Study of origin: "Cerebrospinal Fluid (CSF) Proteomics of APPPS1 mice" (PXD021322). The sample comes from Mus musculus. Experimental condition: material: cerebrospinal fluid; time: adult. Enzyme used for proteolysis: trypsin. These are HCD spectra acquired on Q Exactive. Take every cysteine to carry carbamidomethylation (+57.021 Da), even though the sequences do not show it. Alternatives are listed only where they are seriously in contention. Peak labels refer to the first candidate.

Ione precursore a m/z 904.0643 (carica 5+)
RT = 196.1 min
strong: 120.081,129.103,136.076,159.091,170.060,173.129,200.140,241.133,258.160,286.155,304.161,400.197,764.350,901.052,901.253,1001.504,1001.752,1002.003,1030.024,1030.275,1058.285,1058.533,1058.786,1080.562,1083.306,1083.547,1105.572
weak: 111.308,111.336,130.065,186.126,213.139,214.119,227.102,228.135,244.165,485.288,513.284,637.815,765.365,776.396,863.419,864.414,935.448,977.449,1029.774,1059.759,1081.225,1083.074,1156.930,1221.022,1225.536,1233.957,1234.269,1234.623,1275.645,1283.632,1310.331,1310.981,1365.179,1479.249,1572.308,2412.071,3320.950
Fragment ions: a2 at 258.160 | b3 at 400.197 | y2 at 304.161 | W immonium at 159.091 | Y immonium at 136.076 | b2 at 286.155 | y6 at 764.350 | y10 at 1105.572 | F immonium at 120.081 | b4 at 513.284 | a4 at 485.288 | VAG internal at 228.135 | y12 at 1275.645 | y7 at 863.419
Hits:
1. WVNLPEESLLRPAYVVPWRDPWEPFYVAGGKVPTFDER with an M+1 precursor (prob. 60%)
2. something unlisted (prob. 40%)